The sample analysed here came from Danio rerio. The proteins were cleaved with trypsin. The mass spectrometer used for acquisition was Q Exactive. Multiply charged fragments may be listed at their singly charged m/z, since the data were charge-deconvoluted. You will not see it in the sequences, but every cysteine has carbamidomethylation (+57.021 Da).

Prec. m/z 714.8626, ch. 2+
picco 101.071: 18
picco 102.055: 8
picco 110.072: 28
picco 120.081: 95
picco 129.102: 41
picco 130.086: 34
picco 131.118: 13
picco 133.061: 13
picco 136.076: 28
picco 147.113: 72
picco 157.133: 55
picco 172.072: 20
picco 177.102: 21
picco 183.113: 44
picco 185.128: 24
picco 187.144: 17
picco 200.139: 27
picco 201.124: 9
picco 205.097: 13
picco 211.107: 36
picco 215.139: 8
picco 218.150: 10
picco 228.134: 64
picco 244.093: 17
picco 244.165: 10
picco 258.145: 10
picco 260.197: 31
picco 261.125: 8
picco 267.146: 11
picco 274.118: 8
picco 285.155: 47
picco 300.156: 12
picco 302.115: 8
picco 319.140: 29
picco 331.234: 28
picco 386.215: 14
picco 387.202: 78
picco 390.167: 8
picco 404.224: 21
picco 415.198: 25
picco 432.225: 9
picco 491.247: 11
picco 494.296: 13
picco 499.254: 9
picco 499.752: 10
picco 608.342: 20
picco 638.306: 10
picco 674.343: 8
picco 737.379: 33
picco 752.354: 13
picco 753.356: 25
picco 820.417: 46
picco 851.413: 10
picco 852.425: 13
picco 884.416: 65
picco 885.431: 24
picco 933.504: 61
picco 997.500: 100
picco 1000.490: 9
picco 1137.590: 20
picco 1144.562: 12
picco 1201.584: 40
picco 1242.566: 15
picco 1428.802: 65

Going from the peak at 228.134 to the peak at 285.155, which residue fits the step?
Observed difference: 57.021. Matching residue: glycine (G). Residue mass: 57.021.

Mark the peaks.
102.055 is E immonium, 120.081 is F immonium, 129.102 is y1-H2O, 130.086 is y1-NH3, 136.076 is Y immonium, 147.113 is y1, 157.133 is int AL-CO, 172.072 is int NG, 177.102 is int GF-CO, 185.128 is int AL, 200.139 is a2, 205.097 is int GF, 211.107 is b2-NH3, 228.134 is b2, 244.093 is int EN, 260.197 is y2, 261.125 is int LM[+15.9949], 267.146 is b3-H2O, 285.155 is b3, 319.140 is int NGF, 331.234 is y3, 390.167 is int LM[+15.9949]E, 415.198 is b4-NH3, 432.225 is b4, 494.296 is y4, 499.254 is y8++, 499.752 is y8++ isotope, 608.342 is y5, 737.379 is y6, 820.417 is y7-CH4SO, 884.416 is y7, 933.504 is y8-CH4SO, 997.500 is y8, 1137.590 is y10-CH4SO, 1144.562 is y9, 1201.584 is y10

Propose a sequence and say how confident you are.
LNGFLM[+15.9949]ENYALK - 0.99

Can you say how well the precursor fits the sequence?
The calculated value is m/z 714.8632, and the resulting error is -0.9 ppm.

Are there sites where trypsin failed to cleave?
Zero.

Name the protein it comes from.
Insulin-like growth factor 2 mRNA-binding protein 3 (igf2bp3, Q9PW80), residues 139 to 150.